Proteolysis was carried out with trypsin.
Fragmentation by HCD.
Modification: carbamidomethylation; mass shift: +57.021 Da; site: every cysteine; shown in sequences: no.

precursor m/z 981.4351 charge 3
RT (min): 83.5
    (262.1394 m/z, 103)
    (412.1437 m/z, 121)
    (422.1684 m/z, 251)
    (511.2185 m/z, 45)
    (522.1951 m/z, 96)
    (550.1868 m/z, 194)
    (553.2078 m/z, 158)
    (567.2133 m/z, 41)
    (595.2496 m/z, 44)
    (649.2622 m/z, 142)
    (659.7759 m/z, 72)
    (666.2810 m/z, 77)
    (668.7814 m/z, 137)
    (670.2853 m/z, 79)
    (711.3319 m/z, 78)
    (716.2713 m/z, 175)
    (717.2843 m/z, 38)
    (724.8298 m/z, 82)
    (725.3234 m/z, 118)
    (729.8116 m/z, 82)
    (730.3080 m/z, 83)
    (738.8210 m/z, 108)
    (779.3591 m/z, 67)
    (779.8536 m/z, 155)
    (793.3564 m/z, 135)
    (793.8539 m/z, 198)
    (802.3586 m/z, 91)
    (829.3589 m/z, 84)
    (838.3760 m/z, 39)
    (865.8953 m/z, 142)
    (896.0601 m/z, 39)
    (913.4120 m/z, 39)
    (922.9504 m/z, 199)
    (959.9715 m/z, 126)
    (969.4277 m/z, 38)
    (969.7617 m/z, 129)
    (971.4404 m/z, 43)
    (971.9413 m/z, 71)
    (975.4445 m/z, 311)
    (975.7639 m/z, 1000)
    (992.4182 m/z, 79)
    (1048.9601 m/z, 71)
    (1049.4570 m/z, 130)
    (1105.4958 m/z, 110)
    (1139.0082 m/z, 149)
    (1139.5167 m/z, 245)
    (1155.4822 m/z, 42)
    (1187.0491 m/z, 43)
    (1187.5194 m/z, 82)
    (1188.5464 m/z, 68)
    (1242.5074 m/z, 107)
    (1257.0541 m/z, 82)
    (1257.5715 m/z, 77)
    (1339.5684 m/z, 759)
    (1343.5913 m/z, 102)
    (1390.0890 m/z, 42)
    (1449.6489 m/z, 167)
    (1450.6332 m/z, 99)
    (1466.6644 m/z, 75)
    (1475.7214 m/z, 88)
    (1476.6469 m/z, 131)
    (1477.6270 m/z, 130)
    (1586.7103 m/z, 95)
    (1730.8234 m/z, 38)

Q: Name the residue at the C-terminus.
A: K (lysine).

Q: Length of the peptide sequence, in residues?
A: 24 residues.

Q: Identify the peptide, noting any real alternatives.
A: QEGDHVSQTHSFLHPSYYLYMCDK
Estimated probability: 99%
Close rivals: nothing close

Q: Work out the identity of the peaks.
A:
262.1394 y_2
422.1684 y_3
553.2078 y_4
716.2713 y_5
829.3589 y_6
992.4182 y_7
1155.4822 y_8
1242.5074 y_9
1339.5684 y_10
670.2853 y_10^2+
738.8210 y_11^2+
1139.0082 y_18^2+
1188.5464 y_19^2+
1257.0541 y_20^2+
567.2133 b_5
666.2810 b_6
1466.6644 b_13
802.3586 b_14^2+
729.8116 y_11-H2O^2+
730.3080 y_11-NH3^2+
971.9413 y_15-H2O^2+
412.1437 b_4-H2O
550.1868 b_5-NH3
649.2622 b_6-NH3
595.2496 b_11-NH3^2+
668.7814 b_12-NH3^2+
1449.6489 b_13-NH3
724.8298 b_13-H2O^2+
725.3234 b_13-NH3^2+
1586.7103 b_14-NH3
793.3564 b_14-H2O^2+
793.8539 b_14-NH3^2+
1048.9601 b_18-NH3^2+
1105.4958 b_19-NH3^2+
1390.0890 b_23-NH3^2+
975.7639 parent-NH3^3+
511.2185 internal-PSYY
1049.4570 b_18-NH3^2+ isotope
1139.5167 y_18^2+ isotope

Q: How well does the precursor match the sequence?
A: The calculated value is m/z 981.4339, and the resulting error is +1.2 ppm.

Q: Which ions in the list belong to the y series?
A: y2, y3, y4, y5, y6, y7, y8, y9, y10, y11, y18, y19 and y20.